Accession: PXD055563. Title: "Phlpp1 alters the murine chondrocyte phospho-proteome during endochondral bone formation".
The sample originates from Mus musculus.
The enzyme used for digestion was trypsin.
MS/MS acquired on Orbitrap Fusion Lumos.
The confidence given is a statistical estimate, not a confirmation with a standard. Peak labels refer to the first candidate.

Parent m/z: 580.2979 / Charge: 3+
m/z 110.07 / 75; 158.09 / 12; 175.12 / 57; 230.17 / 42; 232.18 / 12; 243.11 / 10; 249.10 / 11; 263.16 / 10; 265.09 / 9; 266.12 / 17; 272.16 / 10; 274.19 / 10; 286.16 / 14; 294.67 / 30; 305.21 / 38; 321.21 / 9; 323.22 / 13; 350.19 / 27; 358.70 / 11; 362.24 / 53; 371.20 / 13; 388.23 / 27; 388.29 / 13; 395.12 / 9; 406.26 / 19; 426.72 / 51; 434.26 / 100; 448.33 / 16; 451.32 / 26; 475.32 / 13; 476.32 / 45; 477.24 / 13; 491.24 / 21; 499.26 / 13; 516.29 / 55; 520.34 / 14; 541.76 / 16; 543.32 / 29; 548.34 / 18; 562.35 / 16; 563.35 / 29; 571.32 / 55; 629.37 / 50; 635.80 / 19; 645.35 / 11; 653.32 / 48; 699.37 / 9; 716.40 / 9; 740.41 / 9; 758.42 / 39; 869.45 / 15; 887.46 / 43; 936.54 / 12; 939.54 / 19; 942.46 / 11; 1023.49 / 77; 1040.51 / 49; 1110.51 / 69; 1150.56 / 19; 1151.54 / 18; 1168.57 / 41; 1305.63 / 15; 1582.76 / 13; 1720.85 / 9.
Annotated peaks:
y1 +R	175.12
y2 +V	274.19
y3 +N	388.23
y4 +Q	516.29
y5 +I	629.37
y6 +E	758.42
y7 +E	887.46
y8 +H[+15.9949]	1040.51
y9 +Q	1168.57
y10 +H	1305.63
y10(2+)	653.32
b1 +[+304.2071]-E	434.26
b2 +H	571.32
b2(2+)	286.16
b3 +Q	699.37
b3(2+)	350.19
b4(2+) +H[+15.9949]	426.72
b5(2+) +E	491.24
b6 +E	1110.51
y1-17	158.09
y3-17	371.20
y4-17	499.26
y6-18	740.41
y7-18	869.45
y8-17	1023.49
y9-18	1150.56
y9-17	1151.54
a1	406.26
a2	543.32
int(QN)	243.11
int(HQ)	266.12
imm. H	110.07
intact tag	305.21
Likeliest peptide: [+304.2071]-EHQH[+15.9949]EEIQNVR (0.90)
Elemental formula: C66[13C]7H116N22[15N]2O25 | Calculated mass: 1737.8719 Da | Intensity explained: 68% | Bond coverage: 10 of 10 | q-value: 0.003 | Protein: Atlastin-3 (Atl3, Q91YH5) | Position in protein: 240-250 | Species: Mus musculus | Neutral mass: 1737.872 Da | Order not shown by the fragments: none